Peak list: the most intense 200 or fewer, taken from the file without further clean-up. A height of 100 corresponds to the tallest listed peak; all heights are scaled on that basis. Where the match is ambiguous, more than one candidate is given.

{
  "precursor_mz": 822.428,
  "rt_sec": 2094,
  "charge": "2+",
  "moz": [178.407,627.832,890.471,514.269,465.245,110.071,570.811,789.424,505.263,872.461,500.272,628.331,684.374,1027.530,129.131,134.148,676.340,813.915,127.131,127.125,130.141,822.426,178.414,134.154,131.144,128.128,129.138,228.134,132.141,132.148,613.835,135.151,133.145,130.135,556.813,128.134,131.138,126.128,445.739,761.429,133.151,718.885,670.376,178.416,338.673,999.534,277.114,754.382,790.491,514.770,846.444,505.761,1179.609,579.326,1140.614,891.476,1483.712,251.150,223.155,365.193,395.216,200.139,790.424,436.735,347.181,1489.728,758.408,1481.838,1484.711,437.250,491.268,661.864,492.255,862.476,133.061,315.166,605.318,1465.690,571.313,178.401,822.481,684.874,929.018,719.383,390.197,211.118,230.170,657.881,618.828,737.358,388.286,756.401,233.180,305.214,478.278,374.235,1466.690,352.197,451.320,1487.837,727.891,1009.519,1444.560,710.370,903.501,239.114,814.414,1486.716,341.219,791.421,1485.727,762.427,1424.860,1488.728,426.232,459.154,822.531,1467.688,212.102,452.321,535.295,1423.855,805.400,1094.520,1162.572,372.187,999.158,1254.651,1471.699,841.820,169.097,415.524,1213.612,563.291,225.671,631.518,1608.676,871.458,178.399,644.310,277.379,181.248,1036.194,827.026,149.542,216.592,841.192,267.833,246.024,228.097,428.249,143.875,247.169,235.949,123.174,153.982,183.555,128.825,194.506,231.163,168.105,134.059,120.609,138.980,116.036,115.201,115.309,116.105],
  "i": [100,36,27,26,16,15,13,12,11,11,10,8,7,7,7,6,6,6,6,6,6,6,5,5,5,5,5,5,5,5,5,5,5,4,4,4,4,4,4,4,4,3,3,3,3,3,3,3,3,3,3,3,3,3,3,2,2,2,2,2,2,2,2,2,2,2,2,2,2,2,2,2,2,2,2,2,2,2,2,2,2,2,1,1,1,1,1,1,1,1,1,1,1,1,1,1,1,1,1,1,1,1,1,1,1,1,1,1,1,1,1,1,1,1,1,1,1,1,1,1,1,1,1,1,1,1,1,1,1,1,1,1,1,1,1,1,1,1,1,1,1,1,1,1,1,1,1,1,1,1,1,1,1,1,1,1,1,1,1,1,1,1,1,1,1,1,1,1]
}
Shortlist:
  [TMTpro]-C[Carbamidomethyl]PNLTHLNLSGN (confidence 99%)
PTMs: a TMTpro tag on the N-terminus and carbamidomethylation on C1 | Chemical formula: C63[13C]7H115N19[15N]2O22S | Calculated monoisotopic mass: 1642.8422 Da | Backbone bonds with an ion: 10 of 11 | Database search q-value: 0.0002 | Protein match: Acidic leucine-rich nuclear phosphoprotein 32 family member A (ANP32A, P39687) | Residues: 87-98 | Taxon: Homo sapiens | Termini: one end was not made by the enzyme | Order taken from the database: P2-N3
Marked peaks: y3 277.114 | y4 390.197 | y7 754.382 | y11 1179.609 | b1 465.245 | b3 676.340 | b4 789.424 | b5 890.471 | b6 1027.530 | b6^2 514.269 | b7 1140.614 | b7^2 570.811 | b8 1254.651 | b8^2 627.832 | b9^2 684.374 | b10^2 727.891 | b11^2 756.401 | y1-NH3 116.036 | y4-H2O 372.187 | y7-NH3 737.358 | b5-H2O 872.461 | b6-H2O 1009.519 | b6-H2O^2 505.263 | b8-H2O^2 618.828 | b10-H2O^2 718.885 | a1 437.250 | a4 761.429 | a5 862.476 | a6 999.534 | p-NH3^2 813.915 | p^2 822.426 | internal NL-CO 200.139 | internal TH-CO 211.118 | internal PN 212.102 | internal HL-CO 223.155 | internal NL 228.134 | internal TH 239.114 | internal HL 251.150 | internal NLS 315.166 | internal LNL 341.219 | internal LTH 352.197 | internal HLN 365.193 | internal PNLT 426.232 | internal LNLS 428.249 | internal HLNL 478.278 | internal PNLTH 563.291 | Imm-H 110.071 | intact tag 305.214 | tag reporter 126.128 | tag reporter 127.125 | tag reporter 127.131 | tag reporter 128.128 | tag reporter 128.134 | tag reporter 129.131 | tag reporter 129.138 | tag reporter 130.135 | tag reporter 130.141 | tag reporter 131.138 | tag reporter 131.144 | tag reporter 132.141 | tag reporter 132.148 | tag reporter 133.145 | tag reporter 133.151 | tag reporter 134.148 | tag reporter 134.154 | tag reporter 135.151 | b6-H2O^2 M+1 505.761 | b6^2 M+1 514.770 | b7^2 M+1 571.313 | b8^2 M+1 628.331 | b9^2 M+1 684.874 | b10-H2O^2 M+1 719.383 | a4 M+1 762.427 | b4 M+1 790.424 | b4 M+2 791.421 | p-NH3^2 M+1 814.414 | b5 M+1 891.476

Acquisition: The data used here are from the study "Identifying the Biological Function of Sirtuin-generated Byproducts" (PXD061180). Species sampled: Homo sapiens. The sample: strain: HCT116; material: cell lysate; extract: soluble fraction after 48-58 °C heat gradient; multiplexed treatments: water control, O-acetyl-ADP-ribose, ADP-ribose, nicotinamide, NAD, AMP (1 mM each). Peptides were generated by digestion with trypsin. Acquisition: HCD on Orbitrap Fusion Lumos.